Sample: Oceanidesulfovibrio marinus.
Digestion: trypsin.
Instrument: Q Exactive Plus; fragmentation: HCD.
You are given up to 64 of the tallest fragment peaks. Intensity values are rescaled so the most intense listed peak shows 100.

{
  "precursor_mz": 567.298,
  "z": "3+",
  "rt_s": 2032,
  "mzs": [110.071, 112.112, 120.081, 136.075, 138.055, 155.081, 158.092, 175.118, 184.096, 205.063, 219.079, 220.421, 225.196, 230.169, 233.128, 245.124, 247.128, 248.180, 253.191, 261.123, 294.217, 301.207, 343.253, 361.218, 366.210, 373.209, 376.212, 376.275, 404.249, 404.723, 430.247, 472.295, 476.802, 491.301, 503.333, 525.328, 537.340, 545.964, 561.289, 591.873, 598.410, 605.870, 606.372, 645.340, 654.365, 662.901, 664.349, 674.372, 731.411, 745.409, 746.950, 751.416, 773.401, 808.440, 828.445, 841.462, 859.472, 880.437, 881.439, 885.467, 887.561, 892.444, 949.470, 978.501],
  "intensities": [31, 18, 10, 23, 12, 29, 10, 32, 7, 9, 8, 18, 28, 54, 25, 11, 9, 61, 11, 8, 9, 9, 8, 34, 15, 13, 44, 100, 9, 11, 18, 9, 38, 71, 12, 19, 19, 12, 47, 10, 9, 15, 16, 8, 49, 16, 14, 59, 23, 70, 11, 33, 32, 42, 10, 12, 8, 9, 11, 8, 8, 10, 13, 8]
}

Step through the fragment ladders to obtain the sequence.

Taking the precursor at m/z 567.298 with its charge of 3+, we get a neutral mass of 1698.872 Da.

The y ladder begins at 19.018 (water plus a proton) and is read from the C-terminus:
y1 376.275: +357.257 = K(+229.16)
y2 491.301: +115.026 = D
y3 654.365: +163.064 = Y
y4 751.416: +97.051 = P
y5 808.440: +57.024 = G
Going from the last y ion to the whole peptide (MH+): 891.44 = a gap (residues unknown)

Stepping through the b ions from the N-terminus, beginning from a proton (1.007):
b1 301.207: +300.200 = A with the terminal +229.16
b2 430.247: +129.040 = E
b3 561.289: +131.042 = M
b4 674.372: +113.083 = L/I
b5 745.409: +71.037 = A
b6 892.444: +147.035 = M(+15.99)
b7 949.470: +57.026 = G

Calculated mass 1698.873 Da; matched peptide (tmt)-AEMLAM(ox)GPYDK(tmt). Caveat: nothing in these steps tells L from I.

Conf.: confident
What each peak is: y1 (376.28), y2 (491.30), b5 (745.41), b4 (674.37), intact tag (230.17), y3 (654.37), b3 (561.29), y4(2+) (376.21), y5 (808.44), y4 (751.42), internal-GP (155.08), internal-PY-28 (233.13), Imm-Y (136.08), b2 (430.25), b7 (949.47), precursor-64(3+) (545.96), y5(2+) (404.72), b6 (892.44), b6-64 (828.45), b1 (301.21), internal-M(ox)G (205.06), internal-PY (261.12), internal-AM(ox) (219.08), b7-64 (885.47)